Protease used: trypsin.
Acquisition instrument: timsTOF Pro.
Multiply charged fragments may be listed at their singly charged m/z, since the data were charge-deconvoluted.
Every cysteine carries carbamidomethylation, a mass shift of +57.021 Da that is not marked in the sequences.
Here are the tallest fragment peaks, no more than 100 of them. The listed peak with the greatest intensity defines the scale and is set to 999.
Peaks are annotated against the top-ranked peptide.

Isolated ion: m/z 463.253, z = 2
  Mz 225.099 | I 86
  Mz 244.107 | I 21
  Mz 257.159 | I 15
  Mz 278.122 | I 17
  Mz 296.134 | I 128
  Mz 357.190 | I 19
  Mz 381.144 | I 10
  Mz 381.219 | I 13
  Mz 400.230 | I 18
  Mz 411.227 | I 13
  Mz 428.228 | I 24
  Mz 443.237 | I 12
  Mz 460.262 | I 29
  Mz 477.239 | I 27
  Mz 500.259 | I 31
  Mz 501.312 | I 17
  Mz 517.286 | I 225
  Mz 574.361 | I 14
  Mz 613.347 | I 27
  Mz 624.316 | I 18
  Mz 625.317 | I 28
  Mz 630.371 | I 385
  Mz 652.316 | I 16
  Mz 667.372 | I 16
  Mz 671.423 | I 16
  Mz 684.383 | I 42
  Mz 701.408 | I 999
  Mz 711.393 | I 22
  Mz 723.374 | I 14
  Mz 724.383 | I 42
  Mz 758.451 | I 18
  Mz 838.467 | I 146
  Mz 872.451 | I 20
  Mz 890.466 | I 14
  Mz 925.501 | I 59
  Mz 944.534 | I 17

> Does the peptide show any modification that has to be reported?
No, there is none to report.

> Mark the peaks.
y4: 517.29
y5: 630.37
y6: 701.41
y7: 838.47
b2: 225.10
b3: 296.13
b3-H2O: 278.12
p: 925.50

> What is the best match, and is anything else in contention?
{"SHAIFTIH": 0.85, "anything else": 0.15}

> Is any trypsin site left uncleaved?
Zero.

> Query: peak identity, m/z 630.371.
m/z 630.371: y5, the last 5 residues (IFTIH), charge 1+.

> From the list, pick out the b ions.
b2 and b3.

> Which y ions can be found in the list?
y4, y5, y6 and y7.